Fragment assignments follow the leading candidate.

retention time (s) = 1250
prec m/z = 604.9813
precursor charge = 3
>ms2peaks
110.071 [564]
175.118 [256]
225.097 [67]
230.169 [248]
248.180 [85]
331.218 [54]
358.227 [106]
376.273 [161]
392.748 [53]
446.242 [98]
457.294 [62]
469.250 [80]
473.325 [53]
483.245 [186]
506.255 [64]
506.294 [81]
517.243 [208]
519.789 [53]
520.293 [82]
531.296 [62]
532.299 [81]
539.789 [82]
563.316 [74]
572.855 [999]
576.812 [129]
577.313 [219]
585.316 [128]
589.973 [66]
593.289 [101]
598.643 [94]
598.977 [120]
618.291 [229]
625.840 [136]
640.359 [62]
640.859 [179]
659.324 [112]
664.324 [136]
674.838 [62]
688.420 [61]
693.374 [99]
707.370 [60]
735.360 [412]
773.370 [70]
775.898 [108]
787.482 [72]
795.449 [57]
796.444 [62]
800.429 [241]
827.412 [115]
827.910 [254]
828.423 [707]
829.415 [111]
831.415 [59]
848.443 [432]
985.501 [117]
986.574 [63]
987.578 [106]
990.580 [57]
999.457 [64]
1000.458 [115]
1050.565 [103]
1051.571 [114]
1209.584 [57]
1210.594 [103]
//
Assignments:
110.07 immonium H
175.12 y1
230.17 cleaved tag
483.25 b7++
506.26 y4
517.24 b3
539.79 b8++
593.29 y5
598.98 p-H2O+++
618.29 b4
664.32 y6
735.36 y7
800.43 a6
828.42 b6
831.42 y8-NH3
848.44 y8
985.50 y9
Call: (+229.16)-GDDTPLHLAASHGHR (secure, 99%)
Mods: a TMT 6/10/11-plex tag on the N-terminus | Calculated monoisotopic mass: 1811.9230 Da | Mass error: -0.5 ppm | Intensity explained: 44% | Cleavages seen: 9 of 14 | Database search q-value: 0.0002 | Species: Felis catus | Stretches of unproven order: G1-D3, P5-L6, H12-H14

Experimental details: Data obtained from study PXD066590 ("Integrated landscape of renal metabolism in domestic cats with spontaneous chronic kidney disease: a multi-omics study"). The material is from Felis catus. The sample: material: kidney medulla. Digestion of the proteins employed trypsin. The data come from Orbitrap Fusion Lumos.